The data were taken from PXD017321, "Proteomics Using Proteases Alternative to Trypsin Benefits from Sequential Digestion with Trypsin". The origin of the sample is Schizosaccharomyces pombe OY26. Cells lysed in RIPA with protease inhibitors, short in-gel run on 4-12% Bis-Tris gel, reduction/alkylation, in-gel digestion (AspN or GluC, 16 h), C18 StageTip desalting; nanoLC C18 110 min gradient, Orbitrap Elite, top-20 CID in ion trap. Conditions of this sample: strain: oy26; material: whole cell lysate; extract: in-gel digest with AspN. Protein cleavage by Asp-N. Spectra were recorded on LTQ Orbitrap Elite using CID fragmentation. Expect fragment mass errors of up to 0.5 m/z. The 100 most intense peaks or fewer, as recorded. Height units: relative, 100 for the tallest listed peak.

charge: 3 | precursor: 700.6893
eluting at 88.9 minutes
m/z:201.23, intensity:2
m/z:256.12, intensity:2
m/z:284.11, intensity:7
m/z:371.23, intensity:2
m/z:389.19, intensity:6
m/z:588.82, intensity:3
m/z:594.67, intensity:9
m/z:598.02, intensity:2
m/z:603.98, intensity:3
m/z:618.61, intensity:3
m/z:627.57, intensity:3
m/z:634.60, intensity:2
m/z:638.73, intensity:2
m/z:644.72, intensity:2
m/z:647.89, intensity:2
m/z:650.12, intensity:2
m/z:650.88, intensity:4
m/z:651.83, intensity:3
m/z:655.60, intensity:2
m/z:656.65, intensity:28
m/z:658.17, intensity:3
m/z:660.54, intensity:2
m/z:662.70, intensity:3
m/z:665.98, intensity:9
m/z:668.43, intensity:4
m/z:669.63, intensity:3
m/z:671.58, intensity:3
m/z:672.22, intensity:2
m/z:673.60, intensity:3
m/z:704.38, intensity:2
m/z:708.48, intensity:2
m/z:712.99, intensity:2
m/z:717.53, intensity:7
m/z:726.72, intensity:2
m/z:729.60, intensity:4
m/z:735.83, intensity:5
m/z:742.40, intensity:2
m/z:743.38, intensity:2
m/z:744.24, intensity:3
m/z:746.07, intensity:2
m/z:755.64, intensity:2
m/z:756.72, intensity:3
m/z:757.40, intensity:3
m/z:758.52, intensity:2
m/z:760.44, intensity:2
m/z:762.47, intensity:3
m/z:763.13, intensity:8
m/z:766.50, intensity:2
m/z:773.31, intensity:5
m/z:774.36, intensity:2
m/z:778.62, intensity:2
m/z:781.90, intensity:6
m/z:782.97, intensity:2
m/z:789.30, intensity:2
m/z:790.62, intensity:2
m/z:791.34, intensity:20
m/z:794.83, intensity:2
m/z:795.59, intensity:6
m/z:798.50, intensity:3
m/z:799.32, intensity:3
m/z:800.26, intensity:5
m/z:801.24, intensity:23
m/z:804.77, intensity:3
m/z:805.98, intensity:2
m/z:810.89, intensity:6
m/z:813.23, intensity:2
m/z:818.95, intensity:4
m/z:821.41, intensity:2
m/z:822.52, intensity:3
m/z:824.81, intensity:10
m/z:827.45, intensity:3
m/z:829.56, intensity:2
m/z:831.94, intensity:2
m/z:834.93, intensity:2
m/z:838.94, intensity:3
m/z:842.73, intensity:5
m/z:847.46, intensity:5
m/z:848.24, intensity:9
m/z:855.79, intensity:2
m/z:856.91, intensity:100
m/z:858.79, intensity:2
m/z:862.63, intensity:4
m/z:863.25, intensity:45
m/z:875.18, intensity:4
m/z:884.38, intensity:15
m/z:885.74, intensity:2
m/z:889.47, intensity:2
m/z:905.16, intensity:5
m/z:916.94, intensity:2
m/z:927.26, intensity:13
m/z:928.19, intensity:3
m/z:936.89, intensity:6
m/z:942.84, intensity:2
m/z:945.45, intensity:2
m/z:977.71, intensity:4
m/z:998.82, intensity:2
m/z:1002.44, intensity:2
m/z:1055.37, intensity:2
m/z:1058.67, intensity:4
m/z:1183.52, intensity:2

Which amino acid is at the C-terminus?
S, that is, serine.

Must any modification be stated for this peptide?
Affirmative: carbamidomethylation on C7.

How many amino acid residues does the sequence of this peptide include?
Peptide length = 17 residues.

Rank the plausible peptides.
{"DLFARYC[+57.0215]EKKISSLPWS": 0.99}

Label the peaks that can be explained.
389.19 y3, 656.65 b10^2 or y16-18^3, 665.98 b16^3, 712.99 b11^2, 791.34 b13-17^2 or b13-18^2, 827.45 y13^2, 856.91 b14^2, 863.25 y14^2, 1055.37 b8, 1183.52 b9

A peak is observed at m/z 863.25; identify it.
m/z 863.25 corresponds to y14^2, i.e. the last 14 residues (ARYCEKKISSLPWS), charge 2+.

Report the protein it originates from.
Methylenetetrahydrofolate reductase 1 (met9, Q10258), residues 390 to 406.

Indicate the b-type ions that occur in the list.
b8, b9, b11, b14 and b16.